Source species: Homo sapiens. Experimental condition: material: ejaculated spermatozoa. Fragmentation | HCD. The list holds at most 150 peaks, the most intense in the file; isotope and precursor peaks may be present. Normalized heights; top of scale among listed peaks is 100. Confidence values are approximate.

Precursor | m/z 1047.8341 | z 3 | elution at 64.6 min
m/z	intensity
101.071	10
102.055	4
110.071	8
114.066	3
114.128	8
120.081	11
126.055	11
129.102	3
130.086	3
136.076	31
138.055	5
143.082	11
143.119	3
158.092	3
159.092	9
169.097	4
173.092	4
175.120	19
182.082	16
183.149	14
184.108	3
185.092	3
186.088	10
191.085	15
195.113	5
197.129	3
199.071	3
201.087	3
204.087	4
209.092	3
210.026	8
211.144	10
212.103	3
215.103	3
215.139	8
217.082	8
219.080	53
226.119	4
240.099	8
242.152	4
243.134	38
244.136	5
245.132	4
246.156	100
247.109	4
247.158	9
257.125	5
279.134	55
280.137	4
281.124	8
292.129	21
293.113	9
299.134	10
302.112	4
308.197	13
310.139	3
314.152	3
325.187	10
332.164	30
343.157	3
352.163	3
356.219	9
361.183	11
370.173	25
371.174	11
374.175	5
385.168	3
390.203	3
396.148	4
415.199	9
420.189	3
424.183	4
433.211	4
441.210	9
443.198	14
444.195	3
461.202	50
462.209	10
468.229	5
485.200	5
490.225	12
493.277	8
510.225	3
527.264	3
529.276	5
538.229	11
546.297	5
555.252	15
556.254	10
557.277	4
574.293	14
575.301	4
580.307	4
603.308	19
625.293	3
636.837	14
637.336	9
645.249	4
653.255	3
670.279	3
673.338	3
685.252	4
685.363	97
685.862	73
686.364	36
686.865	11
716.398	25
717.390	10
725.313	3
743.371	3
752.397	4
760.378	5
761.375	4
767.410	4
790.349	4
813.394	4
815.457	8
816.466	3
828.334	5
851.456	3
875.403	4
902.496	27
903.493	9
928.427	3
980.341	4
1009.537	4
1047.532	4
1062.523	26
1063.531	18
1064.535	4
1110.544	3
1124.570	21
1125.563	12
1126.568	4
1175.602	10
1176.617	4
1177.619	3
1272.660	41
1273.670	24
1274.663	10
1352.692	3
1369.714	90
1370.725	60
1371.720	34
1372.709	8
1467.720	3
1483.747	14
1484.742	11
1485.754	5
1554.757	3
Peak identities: 175.120 -> y1 +R; 246.156 -> y2 +A; 361.183 -> y3 +D; 490.225 -> y4 +E; 603.308 -> y5 +L; 716.398 -> y6 +L; 815.457 -> y7 +V; 902.496 -> y8 +S; 1062.523 -> y9 +C(cam); 1175.602 -> y10 +L; 1272.660 -> y11 +P; 636.837 -> y11(2+); 1369.714 -> y12 +P; 685.363 -> y12(2+); 1483.747 -> y13 +N; 219.080 -> b2 +SM; 332.164 -> b3 +L; 461.202 -> b4 +E; 574.293 -> b5 +I; 760.378 -> b6 +W; 875.403 -> b7 +D; 158.092 -> y1-17; 1352.692 -> y12-17; 314.152 -> b3-18; 443.198 -> b4-18; 191.085 -> a2; 433.211 -> a4; 546.297 -> a5; 143.082 -> AA internal; 183.149 -> PL-28 internal; 184.108 -> NP-28 internal; 185.092 -> PS internal; 186.088 -> NA internal; 195.113 -> PP internal; 211.144 -> PL internal; 212.103 -> NP internal; 215.103 -> DV internal; 215.139 -> LE-28 internal; 243.134 -> LE internal; 245.132 -> ML internal; 257.125 -> NAA internal; 281.124 -> PSN-18 internal; 299.134 -> PSN internal; 302.112 -> WD internal; 308.197 -> PPL internal; 356.219 -> LEI internal; 370.173 -> PSNA internal; 371.174 -> PLC(cam) internal; 374.175 -> MLE internal; 415.199 -> IWD internal; 441.210 -> PSNAA internal; 468.229 -> PPLC(cam) internal; 555.252 -> PSNAAN internal; 557.277 -> PLC(cam)SV internal; 102.055 -> E immonium; 159.092 -> W immonium; 244.136 -> LE internal isotope; 247.158 -> y2 isotope; 462.209 -> b4 isotope; 556.254 -> PSNAAN internal isotope; 575.301 -> b5 isotope; 637.336 -> y11(2+) isotope; 685.862 -> y12(2+) isotope; 686.364 -> y12(2+) 2nd isotope; 686.865 -> y12(2+) 3rd isotope; 761.375 -> b6 isotope; 816.466 -> y7 isotope; 903.493 -> y8 isotope; 1063.531 -> y9 isotope; 1064.535 -> y9 2nd isotope; 1273.670 -> y11 isotope; 1274.663 -> y11 2nd isotope; 1370.725 -> y12 isotope; 1371.720 -> y12 2nd isotope; 1484.742 -> y13 isotope; 1485.754 -> y13 2nd isotope
Putative peptide: SMLEIWDVEDPSNAANPPLC(cam)SVLLEDAR (99%)
Mods: carbamidomethylation on C20
Chemical formula: C135H213N35O47S2
Monoisotopic mass: 3140.4795 Da
Error: +0.3 ppm
Stretches of unproven order: S1-M2, V8-A15